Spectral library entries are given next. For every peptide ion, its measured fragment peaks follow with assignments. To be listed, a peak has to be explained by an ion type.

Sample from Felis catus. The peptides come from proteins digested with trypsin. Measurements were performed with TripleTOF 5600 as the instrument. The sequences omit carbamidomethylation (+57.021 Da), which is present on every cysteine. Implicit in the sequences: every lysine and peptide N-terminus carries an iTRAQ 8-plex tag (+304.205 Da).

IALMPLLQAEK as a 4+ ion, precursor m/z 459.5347
305.212:235(intact tag) 342.184:101(int(LMP))
390.298:118(a1) 418.295:723(b1)
451.321:345(y1) 461.332:38(a2)
489.332:1000(b2) 523.325:49(int(PLLQA))
562.348:88(y2-H2O) 574.419:104(a3)
580.353:178(y2) 602.414:733(b3)
651.398:242(y3) 733.455:300(b4)
762.434:72(y4-NH3) 779.458:54(y4)
892.545:48(y5) 943.586:46(b6)
1005.608:36(y6) 1102.689:41(y7)
Chance of being right: 99%

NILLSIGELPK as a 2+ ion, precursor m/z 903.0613
305.211:200(intact tag) 419.248:563(b1)
451.315:168(y1) 504.337:220(a2)
532.330:532(b2) 548.364:1000(y2)
645.424:299(b3) 758.498:297(b4)
827.532:125(b5-H2O) 845.527:149(b5)
847.514:161(y5) 940.609:210(b6-H2O)
1047.635:155(y7) 1144.695:191(b8)
1257.763:229(b9)
Chance of being right: 99%

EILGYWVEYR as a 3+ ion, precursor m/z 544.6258
112.086:29(immonium R-NH3) 136.074:433(immonium Y)
159.089:465(immonium W) 175.117:155(y1)
229.119:47(int(VE)) 258.159:95(int(WV-CO))
286.155:70(int(WV)) 321.154:141(y2-NH3)
338.181:285(y2) 406.261:84(a1)
407.173:70(int(GYW)) 434.249:1000(b1)
449.222:36(y3-H2O) 467.226:110(y3)
519.348:55(a2) 547.338:303(b2)
566.292:346(y4) 660.430:37(b3)
717.434:189(b4) 752.377:249(y5)
915.453:86(y6) 972.451:198(y7)
1085.542:41(y8)
Chance of being right: 99%